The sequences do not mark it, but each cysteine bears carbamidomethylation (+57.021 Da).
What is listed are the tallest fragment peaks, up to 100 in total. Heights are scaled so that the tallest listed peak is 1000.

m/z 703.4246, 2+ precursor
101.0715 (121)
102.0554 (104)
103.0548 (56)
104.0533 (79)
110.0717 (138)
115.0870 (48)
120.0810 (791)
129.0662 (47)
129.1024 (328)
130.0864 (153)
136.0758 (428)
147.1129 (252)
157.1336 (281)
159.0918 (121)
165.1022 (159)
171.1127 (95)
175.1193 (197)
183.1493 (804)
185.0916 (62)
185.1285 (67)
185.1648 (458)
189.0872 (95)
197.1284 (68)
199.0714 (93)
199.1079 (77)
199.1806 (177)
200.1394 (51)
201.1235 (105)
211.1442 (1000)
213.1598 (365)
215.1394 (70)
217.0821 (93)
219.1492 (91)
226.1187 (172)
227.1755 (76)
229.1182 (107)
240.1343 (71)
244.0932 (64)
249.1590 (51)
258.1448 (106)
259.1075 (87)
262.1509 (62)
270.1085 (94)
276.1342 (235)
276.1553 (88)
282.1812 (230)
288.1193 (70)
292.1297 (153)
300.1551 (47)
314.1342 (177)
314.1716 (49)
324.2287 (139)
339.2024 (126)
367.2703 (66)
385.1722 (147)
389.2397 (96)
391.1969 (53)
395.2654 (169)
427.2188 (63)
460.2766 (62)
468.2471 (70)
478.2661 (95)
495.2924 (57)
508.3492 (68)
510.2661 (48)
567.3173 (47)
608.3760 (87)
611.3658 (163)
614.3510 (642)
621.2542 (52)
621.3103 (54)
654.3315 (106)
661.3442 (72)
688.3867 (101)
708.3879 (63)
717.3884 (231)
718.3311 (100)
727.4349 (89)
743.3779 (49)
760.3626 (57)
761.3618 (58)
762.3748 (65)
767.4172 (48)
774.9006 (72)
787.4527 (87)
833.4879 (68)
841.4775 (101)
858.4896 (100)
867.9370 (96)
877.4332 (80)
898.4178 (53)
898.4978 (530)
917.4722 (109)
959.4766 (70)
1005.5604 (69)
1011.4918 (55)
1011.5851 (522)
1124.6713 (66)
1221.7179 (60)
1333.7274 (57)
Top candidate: ALPLIGNLPQIEK (prob. 99%)
Theoretical neutral mass: 1404.8341 Da; Error: +0.4 ppm; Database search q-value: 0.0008; Taxon: Dicentrarchus labrax; Observed mass: 1404.835 Da; Specificity: one end was not made by the enzyme; Order not shown by the fragments: A1-L2, P9-Q10
Assignments:
immonium Q 101.0715
immonium E 102.0554
y1-H2O 129.1024
y1-NH3 130.0864
y1 147.1129
a2 157.1336
b2 185.1285
y2-H2O 258.1448
y2 276.1553
b3 282.1812
int(LPL) 324.2287
int(LPQ) 339.2024
a4 367.2703
y3 389.2397
b4 395.2654
int(PQIE) 468.2471
int(PLIGN) 495.2924
b5 508.3492
int(PLIGNL) 608.3760
y11++ 611.3658
y5 614.3510
y6 727.4349
y7 841.4775
y8 898.4978
y9 1011.5851
y10 1124.6713
y11 1221.7179

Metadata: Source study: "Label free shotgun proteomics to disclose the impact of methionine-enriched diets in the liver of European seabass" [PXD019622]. The sample under study is from Dicentrarchus labrax. Sample details: material: liver; time: 85 days of feeding. Proteins were proteolysed with trypsin. Measured on Q Exactive.